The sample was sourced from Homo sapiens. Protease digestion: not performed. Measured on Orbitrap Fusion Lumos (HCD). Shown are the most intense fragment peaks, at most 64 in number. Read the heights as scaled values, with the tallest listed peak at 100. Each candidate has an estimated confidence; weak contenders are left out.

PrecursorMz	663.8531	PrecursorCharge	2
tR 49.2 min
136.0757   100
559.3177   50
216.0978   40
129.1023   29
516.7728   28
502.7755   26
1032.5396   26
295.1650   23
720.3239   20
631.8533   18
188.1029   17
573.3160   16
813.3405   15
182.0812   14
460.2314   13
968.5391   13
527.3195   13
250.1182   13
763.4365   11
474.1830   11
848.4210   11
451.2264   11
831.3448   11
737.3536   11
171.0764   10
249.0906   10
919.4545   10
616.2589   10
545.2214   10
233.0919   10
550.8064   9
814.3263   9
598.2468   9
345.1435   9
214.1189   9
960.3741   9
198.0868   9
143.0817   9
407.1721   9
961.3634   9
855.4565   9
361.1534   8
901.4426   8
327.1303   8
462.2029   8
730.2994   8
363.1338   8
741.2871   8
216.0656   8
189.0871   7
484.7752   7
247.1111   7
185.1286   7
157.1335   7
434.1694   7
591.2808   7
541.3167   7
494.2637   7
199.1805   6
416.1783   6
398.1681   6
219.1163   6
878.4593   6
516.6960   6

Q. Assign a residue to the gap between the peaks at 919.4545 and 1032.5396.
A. The spacing of 113.0851 matches leucine or isoleucine (L/I), whose residue mass is 113.0841.

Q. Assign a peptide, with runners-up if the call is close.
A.
1. KTDM[Oxidation]VEKALLY | confident, 99%

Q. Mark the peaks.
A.
  136.08 immonium Y
  182.08 y1
  295.17 y2
  451.23 b8-H2O^2+
  460.23 b8^2+
  516.77 b9^2+
  573.32 b10^2+
  591.28 b5
  631.85 precursor-CH4SO^2+
  720.32 b6
  848.42 b7
  855.46 b8-CH4SO
  901.44 b8-H2O
  919.45 b8
  968.54 b9-CH4SO
  1032.54 b9

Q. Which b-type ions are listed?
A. b5, b6, b7, b8, b9 and b10.

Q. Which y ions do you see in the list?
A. y1 and y2.

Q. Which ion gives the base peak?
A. m/z 136.0757 corresponds to immonium Y, i.e. the immonium ion of tyrosine.